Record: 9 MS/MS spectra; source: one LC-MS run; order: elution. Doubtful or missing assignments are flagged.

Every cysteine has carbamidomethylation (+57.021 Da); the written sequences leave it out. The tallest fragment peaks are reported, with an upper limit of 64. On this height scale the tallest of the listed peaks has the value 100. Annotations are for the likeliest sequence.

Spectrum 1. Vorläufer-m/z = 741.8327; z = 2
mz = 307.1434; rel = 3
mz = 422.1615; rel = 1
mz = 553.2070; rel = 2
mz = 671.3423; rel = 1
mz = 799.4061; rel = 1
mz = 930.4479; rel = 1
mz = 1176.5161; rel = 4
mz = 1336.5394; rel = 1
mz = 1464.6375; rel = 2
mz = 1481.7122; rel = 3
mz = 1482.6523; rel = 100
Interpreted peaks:
y2 +CK: 307.1434
y4 +MD: 553.2070
b6: 671.3423
b8 +AG: 799.4061
b9 +M: 930.4479
b11 +MD: 1176.5161
b12 +C: 1336.5394
p: 1482.6523
Assignment: LRNQ(deam)TGAGMMDCK
Certainty: low, 45%
Could also be: LRN(deam)QTGAGMMDCK - low, 40%
These differ only in where the modification sits.
Organism: Chryseobacterium nematophagum

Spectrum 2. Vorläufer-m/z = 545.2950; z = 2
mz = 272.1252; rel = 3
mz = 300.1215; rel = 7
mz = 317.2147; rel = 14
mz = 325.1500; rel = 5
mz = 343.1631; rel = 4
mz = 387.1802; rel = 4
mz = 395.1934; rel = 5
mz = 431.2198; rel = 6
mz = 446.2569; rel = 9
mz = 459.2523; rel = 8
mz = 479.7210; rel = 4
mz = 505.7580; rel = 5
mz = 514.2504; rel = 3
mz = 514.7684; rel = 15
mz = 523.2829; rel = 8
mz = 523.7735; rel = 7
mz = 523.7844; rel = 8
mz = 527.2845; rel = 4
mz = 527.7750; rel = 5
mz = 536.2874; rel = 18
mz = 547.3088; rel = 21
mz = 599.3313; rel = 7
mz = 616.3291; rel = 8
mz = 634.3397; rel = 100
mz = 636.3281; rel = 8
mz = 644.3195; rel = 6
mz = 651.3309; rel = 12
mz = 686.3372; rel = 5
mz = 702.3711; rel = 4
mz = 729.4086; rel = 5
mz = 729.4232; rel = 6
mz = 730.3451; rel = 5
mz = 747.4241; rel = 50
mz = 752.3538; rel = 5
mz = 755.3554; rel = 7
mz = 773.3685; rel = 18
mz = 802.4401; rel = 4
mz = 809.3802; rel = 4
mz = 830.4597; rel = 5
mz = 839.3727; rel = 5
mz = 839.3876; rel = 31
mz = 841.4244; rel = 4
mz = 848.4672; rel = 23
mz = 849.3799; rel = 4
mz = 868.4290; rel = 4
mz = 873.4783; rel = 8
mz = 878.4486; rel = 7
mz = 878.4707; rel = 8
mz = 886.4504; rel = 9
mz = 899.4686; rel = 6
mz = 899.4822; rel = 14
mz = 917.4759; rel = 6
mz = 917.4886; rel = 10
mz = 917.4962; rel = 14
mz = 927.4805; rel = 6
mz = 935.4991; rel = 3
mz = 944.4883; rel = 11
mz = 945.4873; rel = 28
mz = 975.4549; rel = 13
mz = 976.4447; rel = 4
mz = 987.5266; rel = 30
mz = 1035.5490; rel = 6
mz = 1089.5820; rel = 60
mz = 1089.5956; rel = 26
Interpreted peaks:
y3 +LGK: 317.2147
y4 +E: 446.2569
y5 +T: 547.3088
y6 +S: 634.3397
y7 +L: 747.4241
y8 +T: 848.4672
y9 +S(-h2o): 917.4962
y9^2: 459.2523
b4: 343.1631
b7 +LST: 644.3195
b8 +E: 773.3685
b9 +L: 886.4504
y6-18: 616.3291
y7-18: 729.4086
y8-18: 830.4597
y9-18: 899.4822
b4-18: 325.1500
b8-18: 755.3554
b9-18: 868.4290
p-18^2: 536.2874
p: 1089.5820
Assignment: TAS(-h2o)TLSTELGK
Certainty: low, 60%
Could also be: TAST(-h2o)LSTELGK - very low, 25%
These differ only in where the modification sits.

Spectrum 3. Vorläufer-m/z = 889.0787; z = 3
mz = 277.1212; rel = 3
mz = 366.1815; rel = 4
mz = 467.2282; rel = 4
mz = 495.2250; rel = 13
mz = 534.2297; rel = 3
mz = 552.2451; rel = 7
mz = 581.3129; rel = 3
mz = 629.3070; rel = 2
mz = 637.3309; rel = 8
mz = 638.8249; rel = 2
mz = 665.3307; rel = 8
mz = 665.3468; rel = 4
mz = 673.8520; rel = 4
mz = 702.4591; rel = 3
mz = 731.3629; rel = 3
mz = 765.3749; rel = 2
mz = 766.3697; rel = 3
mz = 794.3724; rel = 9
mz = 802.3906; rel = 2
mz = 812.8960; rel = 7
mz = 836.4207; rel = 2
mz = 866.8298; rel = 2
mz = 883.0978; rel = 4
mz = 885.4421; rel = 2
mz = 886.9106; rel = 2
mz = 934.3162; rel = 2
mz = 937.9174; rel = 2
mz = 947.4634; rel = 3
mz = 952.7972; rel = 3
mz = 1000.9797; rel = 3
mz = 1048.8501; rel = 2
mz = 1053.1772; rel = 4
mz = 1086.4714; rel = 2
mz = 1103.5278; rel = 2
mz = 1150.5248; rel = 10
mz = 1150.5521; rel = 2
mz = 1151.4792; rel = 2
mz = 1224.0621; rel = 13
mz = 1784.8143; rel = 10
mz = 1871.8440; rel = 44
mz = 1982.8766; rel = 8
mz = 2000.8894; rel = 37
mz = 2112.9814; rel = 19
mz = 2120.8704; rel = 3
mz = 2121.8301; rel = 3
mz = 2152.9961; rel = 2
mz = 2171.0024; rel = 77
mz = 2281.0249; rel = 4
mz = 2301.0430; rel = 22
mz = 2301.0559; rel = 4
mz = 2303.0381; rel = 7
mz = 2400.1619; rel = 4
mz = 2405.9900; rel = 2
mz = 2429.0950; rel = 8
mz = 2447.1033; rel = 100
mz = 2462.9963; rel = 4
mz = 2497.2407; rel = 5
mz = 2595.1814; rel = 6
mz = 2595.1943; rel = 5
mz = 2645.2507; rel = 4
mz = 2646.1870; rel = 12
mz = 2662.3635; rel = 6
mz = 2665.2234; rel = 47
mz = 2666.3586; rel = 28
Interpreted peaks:
y6: 702.4591
y10^2: 581.3129
y12^2 +AN: 673.8520
y13^2 +D: 731.3629
y14^2 +Y: 812.8960
y15 +C: 1784.8143
y16 +S: 1871.8440
y17 +Q(deam): 2000.8894
y19 +GL: 2171.0024
y20^2 +E: 1150.5248
y21 +F: 2447.1033
y21^2: 1224.0621
b3 +AFF: 366.1815
b4 +E: 495.2250
b5 +G: 552.2451
b6 +L: 665.3307
b7 +Q(deam): 794.3724
y17-18: 1982.8766
y19-18: 2152.9961
y21-18: 2429.0950
b5-18: 534.2297
a4: 467.2282
a6: 637.3309
p: 2665.2234
internal-FE: 277.1212
Assignment: AFFEGLQ(deam)SCYDANNSEESKNIIK
Certainty: high, 99%
Chemical formula: C115H173N29O42S
Calculated mass: 2664.2014 Da
Mass error: +4.8 ppm
Share of listed intensity explained: 69%
Organism: Chryseobacterium nematophagum
Residues the ladder does not order: A1-F2, A12-N13, N14-E17, S18-K23

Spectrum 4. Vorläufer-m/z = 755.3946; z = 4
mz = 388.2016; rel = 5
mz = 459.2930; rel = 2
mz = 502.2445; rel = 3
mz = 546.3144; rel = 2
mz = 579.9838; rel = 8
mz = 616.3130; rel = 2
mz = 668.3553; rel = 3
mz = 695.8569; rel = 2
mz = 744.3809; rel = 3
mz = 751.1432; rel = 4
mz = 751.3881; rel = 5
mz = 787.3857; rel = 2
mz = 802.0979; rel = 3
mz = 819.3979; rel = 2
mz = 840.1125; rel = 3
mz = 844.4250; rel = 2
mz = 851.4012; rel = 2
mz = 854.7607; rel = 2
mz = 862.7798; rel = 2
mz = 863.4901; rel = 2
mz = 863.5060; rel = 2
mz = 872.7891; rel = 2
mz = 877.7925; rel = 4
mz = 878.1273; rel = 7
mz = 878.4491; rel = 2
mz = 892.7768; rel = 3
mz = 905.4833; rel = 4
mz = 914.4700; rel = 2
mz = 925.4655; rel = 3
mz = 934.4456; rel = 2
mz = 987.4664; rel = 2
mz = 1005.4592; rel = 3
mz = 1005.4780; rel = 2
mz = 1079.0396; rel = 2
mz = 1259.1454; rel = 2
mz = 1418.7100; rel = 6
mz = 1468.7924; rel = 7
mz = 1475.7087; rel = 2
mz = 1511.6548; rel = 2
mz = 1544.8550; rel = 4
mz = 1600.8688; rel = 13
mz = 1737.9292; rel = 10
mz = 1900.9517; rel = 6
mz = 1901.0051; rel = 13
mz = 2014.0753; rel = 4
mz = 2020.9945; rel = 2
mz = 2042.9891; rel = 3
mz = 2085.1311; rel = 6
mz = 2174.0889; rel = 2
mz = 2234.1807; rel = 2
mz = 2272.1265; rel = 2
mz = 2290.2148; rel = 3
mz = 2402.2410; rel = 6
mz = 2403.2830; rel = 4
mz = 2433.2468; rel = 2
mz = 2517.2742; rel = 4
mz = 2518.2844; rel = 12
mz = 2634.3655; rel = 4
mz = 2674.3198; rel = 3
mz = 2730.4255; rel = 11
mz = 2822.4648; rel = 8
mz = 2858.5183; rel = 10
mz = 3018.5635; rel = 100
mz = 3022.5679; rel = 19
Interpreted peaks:
y4: 459.2930
y7 +KFE: 863.5060
y9^2 +N(deam)L: 546.3144
y14: 1600.8688
y15 +H: 1737.9292
y15^3: 579.9838
y16 +Y: 1901.0051
y17 +I: 2014.0753
y18 +A: 2085.1311
y21 +NGF: 2403.2830
y22 +D: 2518.2844
y23^3 +I: 877.7925
y24 +V: 2730.4255
y25 +K: 2858.5183
b3 +CKV: 388.2016
b5 +ID: 616.3130
b7 +NG: 787.3857
b8 +F: 934.4456
b9 +A: 1005.4780
b12 +IYH: 1418.7100
b13 +G: 1475.7087
b18: 2042.9891
b23: 2674.3198
b9-18: 987.4664
p-17^4: 751.1432
p: 3018.5635
p-17^4 isotope: 751.3881
y23^3 isotope: 878.1273
Assignment: CKVIDNGFAIYHGPINQN(deam)LKFENVVK
Certainty: low, 60%
Could also be: CKVIDNGFAIYHGPINQ(deam)NLKFENVVK - very low, 20%; CKVIDNGFAIYHGPIN(deam)QNLKFENVVK - very low, 15%
These differ only in where the modification sits.
Organism: Chryseobacterium nematophagum

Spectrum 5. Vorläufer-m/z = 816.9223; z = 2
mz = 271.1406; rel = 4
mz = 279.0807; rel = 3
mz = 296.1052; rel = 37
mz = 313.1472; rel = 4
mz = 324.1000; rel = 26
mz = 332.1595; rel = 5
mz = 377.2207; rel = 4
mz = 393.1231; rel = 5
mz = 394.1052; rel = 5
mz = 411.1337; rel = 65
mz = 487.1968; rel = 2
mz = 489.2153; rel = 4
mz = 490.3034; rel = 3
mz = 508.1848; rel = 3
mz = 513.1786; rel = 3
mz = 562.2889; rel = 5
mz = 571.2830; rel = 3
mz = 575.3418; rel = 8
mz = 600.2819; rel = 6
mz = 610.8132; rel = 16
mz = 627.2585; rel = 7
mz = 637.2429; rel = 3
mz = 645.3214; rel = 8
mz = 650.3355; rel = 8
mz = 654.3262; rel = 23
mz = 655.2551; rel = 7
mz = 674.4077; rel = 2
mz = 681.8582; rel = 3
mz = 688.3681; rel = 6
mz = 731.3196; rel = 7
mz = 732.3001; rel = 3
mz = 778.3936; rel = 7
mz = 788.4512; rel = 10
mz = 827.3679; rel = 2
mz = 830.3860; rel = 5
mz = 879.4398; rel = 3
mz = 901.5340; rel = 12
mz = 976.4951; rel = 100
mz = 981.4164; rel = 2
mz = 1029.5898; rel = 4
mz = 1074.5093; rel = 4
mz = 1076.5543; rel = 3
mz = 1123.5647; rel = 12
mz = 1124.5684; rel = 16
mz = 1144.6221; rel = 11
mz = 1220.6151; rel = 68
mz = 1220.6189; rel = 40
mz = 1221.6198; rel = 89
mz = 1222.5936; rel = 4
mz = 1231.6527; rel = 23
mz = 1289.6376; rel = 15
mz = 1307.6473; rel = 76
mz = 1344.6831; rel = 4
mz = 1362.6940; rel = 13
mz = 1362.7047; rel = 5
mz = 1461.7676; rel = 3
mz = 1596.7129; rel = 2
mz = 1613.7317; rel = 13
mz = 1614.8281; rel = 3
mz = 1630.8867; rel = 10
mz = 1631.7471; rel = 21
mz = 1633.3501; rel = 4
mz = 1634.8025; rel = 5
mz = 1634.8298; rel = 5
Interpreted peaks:
y5: 575.3418
y6 +V: 674.4077
y7 +N: 788.4512
y8 +I: 901.5340
y9 +Q: 1029.5898
y10 +N(deam): 1144.6221
y11 +S: 1231.6527
y12 +M: 1362.6940
y12^2: 681.8582
y13 +V: 1461.7676
b3 +GNV: 271.1406
b5 +MS: 489.2153
b7 +N(deam)Q: 732.3001
y12-18: 1344.6831
b8-18: 827.3679
Assignment: GNVMSN(deam)QINVSELVK
Certainty: medium, 80%
Could also be: GNVMSNQ(deam)INVSELVK - very low, 10%
These differ only in where the modification sits.
Organism: Chryseobacterium nematophagum

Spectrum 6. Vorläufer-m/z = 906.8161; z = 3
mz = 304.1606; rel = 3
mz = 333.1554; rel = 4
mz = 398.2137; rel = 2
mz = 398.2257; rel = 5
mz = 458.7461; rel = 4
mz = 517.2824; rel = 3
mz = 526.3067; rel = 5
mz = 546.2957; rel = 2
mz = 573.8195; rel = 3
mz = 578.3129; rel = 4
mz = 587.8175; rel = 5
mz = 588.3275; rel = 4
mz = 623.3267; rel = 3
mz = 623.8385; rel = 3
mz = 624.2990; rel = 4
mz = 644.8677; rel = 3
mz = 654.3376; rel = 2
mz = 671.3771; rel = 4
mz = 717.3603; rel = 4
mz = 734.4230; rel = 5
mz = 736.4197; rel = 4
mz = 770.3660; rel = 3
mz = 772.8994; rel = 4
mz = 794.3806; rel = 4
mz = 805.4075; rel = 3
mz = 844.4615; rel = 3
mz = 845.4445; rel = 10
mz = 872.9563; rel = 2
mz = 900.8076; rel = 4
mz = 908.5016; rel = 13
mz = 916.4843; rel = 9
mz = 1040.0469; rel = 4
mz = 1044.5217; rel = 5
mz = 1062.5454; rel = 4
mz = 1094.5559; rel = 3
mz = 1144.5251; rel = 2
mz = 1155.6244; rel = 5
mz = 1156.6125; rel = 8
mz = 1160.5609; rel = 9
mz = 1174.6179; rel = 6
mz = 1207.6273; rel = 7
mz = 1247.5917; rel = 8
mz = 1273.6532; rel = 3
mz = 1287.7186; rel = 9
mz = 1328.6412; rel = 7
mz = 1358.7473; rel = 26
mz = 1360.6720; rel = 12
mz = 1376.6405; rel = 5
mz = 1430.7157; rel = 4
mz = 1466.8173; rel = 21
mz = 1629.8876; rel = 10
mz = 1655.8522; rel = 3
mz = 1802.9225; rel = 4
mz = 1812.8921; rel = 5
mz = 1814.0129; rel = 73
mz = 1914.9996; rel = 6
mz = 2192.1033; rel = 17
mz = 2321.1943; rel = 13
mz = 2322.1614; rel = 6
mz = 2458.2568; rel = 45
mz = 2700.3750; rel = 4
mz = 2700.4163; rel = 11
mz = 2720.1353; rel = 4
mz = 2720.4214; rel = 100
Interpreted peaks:
y2 +Q(deam)R: 304.1606
y4 +LE: 546.2957
y7 +GNK: 845.4445
y8 +A: 916.4843
y8^2: 458.7461
y10 +DE: 1160.5609
y11 +S: 1247.5917
y11^2: 624.2990
y12 +I: 1360.6720
y14^2 +LA: 772.8994
y16^2 +SI: 872.9563
y18 +LG: 1914.9996
y21 +KDY: 2321.1943
y22 +H: 2458.2568
b3 +FLH: 398.2137
b4 +K: 526.3067
b10: 1174.6179
b10^2: 587.8175
b11 +L: 1287.7186
b12 +A: 1358.7473
b13^2 +I: 736.4197
b16 +SDE: 1802.9225
b5-18: 623.3267
b9-17: 1044.5217
b10-18: 1156.6125
b12-17^2: 671.3771
b15-18: 1655.8522
p-18^3: 900.8076
Assignment: FLHKDYLGSILAISDEAGNKLEQ(deam)R
Certainty: fairly high, 95%
Chemical formula: C121H192N32O39
Calculated mass: 2717.4024 Da
Mass error: +8.8 ppm
Share of listed intensity explained: 38%
Organism: Chryseobacterium nematophagum
Residues the ladder does not order: F1-L2, D5-Y6, L7-G8, S9-I10, D15-E16, G18-K20, L21-E22, Q23-R24

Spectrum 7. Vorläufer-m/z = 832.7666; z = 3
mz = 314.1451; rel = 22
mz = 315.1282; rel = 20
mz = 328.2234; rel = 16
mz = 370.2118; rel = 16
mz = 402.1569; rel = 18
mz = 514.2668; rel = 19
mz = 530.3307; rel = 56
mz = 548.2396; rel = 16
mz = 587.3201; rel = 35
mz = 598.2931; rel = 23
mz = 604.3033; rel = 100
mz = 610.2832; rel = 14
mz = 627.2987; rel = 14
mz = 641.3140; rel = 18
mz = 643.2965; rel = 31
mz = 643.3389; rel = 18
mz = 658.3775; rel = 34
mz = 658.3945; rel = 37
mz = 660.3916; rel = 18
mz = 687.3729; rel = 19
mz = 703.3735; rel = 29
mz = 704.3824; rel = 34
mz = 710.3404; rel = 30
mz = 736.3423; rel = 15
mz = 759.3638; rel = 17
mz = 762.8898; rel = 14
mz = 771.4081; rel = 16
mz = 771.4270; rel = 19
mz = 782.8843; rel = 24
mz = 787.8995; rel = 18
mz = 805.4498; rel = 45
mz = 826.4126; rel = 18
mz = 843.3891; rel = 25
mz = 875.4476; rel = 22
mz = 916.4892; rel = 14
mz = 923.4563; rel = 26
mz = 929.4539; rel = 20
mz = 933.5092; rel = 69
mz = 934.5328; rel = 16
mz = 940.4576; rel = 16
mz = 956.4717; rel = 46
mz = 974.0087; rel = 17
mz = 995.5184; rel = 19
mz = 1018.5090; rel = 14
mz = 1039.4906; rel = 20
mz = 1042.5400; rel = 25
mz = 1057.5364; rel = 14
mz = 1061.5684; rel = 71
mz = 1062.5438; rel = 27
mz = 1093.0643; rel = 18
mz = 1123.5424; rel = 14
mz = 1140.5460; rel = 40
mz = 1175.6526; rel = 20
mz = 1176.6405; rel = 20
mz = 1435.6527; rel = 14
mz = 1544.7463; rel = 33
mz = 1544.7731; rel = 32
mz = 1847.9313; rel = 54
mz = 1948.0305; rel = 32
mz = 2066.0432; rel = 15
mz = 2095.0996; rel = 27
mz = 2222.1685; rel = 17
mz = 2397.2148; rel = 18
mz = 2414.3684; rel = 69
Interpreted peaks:
y5: 530.3307
y6 +Q: 658.3945
y7 +F: 805.4498
y8 +Q: 933.5092
y9 +Q(deam): 1062.5438
y10 +L: 1175.6526
y18^2: 1042.5400
b3 +ANQ: 314.1451
b5 +VT: 514.2668
b8 +QSN: 843.3891
b9 +I: 956.4717
b10 +T: 1057.5364
y8-17: 916.4892
y15-18^2: 875.4476
y18-18: 2066.0432
b11-18: 1140.5460
Assignment: ANQVTQSNITTYLQ(deam)QFQNLGVK
Certainty: low, 60%
Could also be: ANQVTQSNITTYLQQFQNLGVK via the M+1 peak - very low, 30%
Either deamidation, or the instrument picked a heavier isotope.

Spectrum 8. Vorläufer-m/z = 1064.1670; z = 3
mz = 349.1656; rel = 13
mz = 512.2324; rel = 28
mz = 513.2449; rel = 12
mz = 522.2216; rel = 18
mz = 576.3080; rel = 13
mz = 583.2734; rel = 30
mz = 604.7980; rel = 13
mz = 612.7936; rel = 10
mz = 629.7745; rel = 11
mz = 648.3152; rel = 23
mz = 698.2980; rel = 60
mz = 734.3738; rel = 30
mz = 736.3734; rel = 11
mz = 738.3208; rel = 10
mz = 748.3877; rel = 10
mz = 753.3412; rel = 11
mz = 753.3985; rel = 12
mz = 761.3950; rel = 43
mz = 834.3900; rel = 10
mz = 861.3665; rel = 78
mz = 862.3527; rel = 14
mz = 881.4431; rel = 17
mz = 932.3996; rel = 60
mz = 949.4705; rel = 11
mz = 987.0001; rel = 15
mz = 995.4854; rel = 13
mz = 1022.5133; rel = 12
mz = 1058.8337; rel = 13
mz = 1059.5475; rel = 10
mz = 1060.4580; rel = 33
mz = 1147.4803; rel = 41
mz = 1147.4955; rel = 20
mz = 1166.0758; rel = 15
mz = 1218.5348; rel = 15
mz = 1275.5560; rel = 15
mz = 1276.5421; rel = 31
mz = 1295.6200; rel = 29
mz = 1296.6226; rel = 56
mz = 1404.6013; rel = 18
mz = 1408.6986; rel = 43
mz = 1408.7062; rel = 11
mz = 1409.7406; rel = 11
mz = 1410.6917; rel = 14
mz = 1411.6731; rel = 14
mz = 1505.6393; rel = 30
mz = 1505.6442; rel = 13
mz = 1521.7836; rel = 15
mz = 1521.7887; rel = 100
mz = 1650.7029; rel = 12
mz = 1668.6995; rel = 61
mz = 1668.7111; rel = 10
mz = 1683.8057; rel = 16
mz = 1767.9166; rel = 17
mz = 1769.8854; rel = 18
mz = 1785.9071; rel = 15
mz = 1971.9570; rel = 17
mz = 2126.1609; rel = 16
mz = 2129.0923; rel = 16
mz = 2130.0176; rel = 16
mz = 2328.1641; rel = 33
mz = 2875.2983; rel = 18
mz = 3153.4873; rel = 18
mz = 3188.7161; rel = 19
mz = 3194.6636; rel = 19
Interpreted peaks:
y3 +DSK: 349.1656
y4 +Y: 512.2324
y5 +A: 583.2734
y6 +D: 698.2980
y7 +Y: 861.3665
y8 +A: 932.3996
y9 +Q: 1060.4580
y10 +S: 1147.4955
y11 +A: 1218.5348
y12 +G: 1275.5560
y13 +Q(deam): 1404.6013
y14 +T: 1505.6393
y15 +Y: 1668.6995
b5: 576.3080
b7 +GT: 734.3738
b8 +F: 881.4431
b9 +N: 995.4854
b12 +TQA: 1295.6200
b13 +I: 1408.7062
b14 +I: 1521.7887
b16 +YT: 1785.9071
b18 +Q(deam)G: 1971.9570
b20 +AS: 2130.0176
y9-17^2: 522.2216
y12-17^2: 629.7745
y15-18: 1650.7029
b16-18: 1767.9166
b12 isotope: 1296.6226
Assignment: LTTPYGTFNTQAIIYTQ(deam)GASQAYDAYDSK via the M+1 peak
Certainty: fairly high, 90%
Chemical formula: C143H209N33O50
Calculated mass: 3188.4826 Da
Share of listed intensity explained: 57%
Organism: Chryseobacterium nematophagum
Residues the ladder does not order: L1-Y5, G6-T7, T10-A12, D27-K29

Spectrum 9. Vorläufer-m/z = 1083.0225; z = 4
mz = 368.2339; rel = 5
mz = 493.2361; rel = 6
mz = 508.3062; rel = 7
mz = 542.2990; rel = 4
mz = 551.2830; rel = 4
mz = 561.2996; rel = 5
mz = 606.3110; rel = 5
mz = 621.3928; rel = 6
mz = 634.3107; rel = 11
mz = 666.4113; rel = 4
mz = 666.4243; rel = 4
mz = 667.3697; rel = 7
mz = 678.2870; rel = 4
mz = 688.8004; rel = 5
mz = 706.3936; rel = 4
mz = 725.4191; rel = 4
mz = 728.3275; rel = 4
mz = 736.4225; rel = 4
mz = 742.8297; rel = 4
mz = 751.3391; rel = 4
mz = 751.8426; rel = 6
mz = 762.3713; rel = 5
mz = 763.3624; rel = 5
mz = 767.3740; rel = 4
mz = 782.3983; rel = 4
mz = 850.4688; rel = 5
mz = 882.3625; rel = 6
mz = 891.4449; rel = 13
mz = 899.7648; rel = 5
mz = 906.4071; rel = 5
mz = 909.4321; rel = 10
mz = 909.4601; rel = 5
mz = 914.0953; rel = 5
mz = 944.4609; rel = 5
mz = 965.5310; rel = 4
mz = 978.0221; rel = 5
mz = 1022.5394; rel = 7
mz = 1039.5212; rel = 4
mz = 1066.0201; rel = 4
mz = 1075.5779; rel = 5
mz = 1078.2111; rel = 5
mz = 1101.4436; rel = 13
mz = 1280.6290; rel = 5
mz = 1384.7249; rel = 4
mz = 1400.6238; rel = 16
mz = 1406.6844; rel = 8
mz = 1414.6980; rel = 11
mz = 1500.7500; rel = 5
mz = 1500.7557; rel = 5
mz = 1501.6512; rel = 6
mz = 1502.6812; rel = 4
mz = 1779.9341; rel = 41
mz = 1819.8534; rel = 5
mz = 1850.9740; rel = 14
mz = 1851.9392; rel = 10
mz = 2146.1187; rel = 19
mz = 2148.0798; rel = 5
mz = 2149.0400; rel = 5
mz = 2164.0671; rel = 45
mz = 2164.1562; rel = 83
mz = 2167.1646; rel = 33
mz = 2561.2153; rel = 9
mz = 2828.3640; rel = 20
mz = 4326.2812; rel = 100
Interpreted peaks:
y6: 634.3107
y7 +Q: 762.3713
y8 +F: 909.4321
y9 +I: 1022.5394
y23: 2561.2153
y26^2 +PAV: 1414.6980
y28^2 +AT: 1500.7500
b8: 882.3625
b13: 1400.6238
b14 +T: 1501.6512
b27: 2828.3640
y8-18: 891.4449
Assignment: M(ox)DFSNASLGYLNATPAVTGPVDLN(deam)FTNTNYTIFQGTNNTK
Certainty: very low, 30%
Could also be: M(ox)DFSNASLGYLNATPAVTGPVDLNFTNTN(deam)YTIFQGTNNTK - very low, 25%; M(ox)DFSNASLGYLNATPAVTGPVDLNFTN(deam)TNYTIFQGTNNTK - very low, 20%; M(ox)DFSNASLGYLNATPAVTGPVDLNFTNTNYTIFQGTNNTK via the M+1 peak - very low, 5%

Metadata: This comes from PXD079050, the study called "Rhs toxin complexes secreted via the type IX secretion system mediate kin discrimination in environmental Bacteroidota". Sample source (organism): Chryseobacterium nematophagum. The digesting enzyme was trypsin. MS used: timsTOF HT.